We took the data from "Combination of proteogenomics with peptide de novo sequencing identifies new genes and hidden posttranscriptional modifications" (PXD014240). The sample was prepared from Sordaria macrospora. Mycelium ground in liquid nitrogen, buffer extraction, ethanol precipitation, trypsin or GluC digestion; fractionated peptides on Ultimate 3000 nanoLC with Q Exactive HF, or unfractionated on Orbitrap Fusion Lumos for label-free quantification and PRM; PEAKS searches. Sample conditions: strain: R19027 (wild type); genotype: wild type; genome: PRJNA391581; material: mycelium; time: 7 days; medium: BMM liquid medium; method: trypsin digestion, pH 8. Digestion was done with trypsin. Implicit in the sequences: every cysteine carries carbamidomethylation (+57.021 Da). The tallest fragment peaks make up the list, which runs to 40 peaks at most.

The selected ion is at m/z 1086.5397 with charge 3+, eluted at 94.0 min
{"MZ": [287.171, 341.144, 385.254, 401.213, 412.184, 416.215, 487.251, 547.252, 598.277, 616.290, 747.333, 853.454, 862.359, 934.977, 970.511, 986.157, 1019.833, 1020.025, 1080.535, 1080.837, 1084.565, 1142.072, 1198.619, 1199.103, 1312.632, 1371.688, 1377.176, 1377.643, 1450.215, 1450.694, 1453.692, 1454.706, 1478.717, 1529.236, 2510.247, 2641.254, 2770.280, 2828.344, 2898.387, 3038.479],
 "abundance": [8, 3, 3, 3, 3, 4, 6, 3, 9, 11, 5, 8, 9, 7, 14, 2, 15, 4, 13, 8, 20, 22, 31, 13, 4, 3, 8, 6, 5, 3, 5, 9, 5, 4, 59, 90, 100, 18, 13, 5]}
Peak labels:
m/z 385.25: y3+
m/z 853.45: y15++
m/z 934.98: y16++
m/z 970.51: y17++
m/z 1020.03: y18++
m/z 1084.57: y19++
m/z 1142.07: y20++
m/z 1198.62: y21++
m/z 1450.22: y25++
m/z 1478.72: y26++
m/z 986.16: y26+++
m/z 1529.24: y27++
m/z 1019.83: y27+++
m/z 487.25: b5+
m/z 616.29: b6+
m/z 747.33: b7+
m/z 862.36: b8+
m/z 1371.69: y12-NH3+
m/z 1312.63: y23-H2O++
m/z 1377.18: y24-H2O++
m/z 1377.64: y24-NH3++
m/z 341.14: b4-H2O+
m/z 598.28: b6-H2O+
m/z 1080.54: p-H2O+++
m/z 1080.84: p-NH3+++
m/z 287.17: internal TGK
m/z 416.22: internal ETGK
Peptide candidates:
1. AETGKEMDLDEVAYGFLTVANETMTRPIR | 0.90
Modified residues: none
Mass error: +7.0 ppm
Share of listed intensity explained: 42%
Bonds covered: 14 of 28
Protein: 5-oxoprolinase (SMACR_03136, A0A8S8ZXX1)
Position in protein: 467-495
Precursor neutral mass: 3256.597 Da
Residues whose order the peaks leave open: A1-E2, G15-R26, P27-R29